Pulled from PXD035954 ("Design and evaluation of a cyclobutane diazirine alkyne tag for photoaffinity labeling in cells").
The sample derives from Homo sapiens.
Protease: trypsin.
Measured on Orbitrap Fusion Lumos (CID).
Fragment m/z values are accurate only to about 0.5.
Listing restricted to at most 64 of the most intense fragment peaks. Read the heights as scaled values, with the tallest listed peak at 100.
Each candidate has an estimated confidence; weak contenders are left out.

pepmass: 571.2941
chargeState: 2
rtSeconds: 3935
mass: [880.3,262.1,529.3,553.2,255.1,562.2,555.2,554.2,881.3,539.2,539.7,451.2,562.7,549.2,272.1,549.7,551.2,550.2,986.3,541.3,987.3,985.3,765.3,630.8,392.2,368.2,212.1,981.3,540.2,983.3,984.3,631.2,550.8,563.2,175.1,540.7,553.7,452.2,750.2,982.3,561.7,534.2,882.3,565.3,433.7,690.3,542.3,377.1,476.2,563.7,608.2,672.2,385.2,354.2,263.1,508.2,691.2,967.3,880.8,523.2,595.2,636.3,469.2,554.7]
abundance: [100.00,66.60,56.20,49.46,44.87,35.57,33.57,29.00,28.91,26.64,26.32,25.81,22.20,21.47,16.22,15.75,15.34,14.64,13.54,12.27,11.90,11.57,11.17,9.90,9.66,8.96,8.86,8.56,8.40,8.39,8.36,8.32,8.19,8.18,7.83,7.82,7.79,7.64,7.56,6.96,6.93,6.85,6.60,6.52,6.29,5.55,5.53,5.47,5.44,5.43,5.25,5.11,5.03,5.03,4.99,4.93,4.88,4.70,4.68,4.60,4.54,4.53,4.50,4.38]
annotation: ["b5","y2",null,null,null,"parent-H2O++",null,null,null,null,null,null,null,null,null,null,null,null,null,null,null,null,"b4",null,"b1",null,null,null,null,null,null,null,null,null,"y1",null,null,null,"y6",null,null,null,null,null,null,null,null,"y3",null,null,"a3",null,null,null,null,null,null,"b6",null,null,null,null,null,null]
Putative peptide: (+304.21)-SPFEDSR
Estimated probability: 0.85
Other contenders: nothing close
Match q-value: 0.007
From protein: Insulin receptor substrate 4 (IRS4, O14654)
Species: Homo sapiens